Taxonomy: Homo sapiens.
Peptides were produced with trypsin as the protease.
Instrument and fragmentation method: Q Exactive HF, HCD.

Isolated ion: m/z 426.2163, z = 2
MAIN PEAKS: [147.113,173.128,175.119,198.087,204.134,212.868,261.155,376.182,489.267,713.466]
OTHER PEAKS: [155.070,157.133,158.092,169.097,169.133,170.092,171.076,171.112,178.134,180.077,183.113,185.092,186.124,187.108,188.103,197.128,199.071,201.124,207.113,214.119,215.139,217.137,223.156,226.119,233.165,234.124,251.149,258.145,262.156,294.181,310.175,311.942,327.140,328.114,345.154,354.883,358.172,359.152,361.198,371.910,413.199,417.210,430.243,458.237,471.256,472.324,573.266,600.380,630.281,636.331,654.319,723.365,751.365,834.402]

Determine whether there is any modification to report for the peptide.
No, nothing to report.

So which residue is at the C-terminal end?
Lysine [K].

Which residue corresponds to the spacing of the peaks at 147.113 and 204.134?
gap=57.021; residue=glycine (G); residue mass=57.021

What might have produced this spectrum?
QSFLDGGK (99%)

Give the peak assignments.
261.155 y3, 376.182 y4, 147.113 y1, 489.267 y5, 198.087 b2-H2O, 204.134 y2, 636.331 y6, 417.210 precursor-H2O++, 345.154 b3-H2O, 573.266 b5-H2O, 186.124 y2-H2O, 458.237 b4-H2O, 199.071 b2-NH3, 723.365 y7, 471.256 y5-H2O, 188.103 a2, 358.172 y4-H2O, 630.281 b6-H2O, 187.108 y2-NH3, 359.152 y4-NH3

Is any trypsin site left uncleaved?
Missed cleavages: none.

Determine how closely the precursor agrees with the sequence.
The m/z calculates to 426.2165, so the error is -0.5 ppm.

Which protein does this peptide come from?
Torsin-1A-interacting protein 2 (TOR1AIP2, Q8NFQ8), residues 92 to 99.

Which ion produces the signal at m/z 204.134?
Peak m/z 204.134 -> y2: the last 2 residues (GK), charge 1+.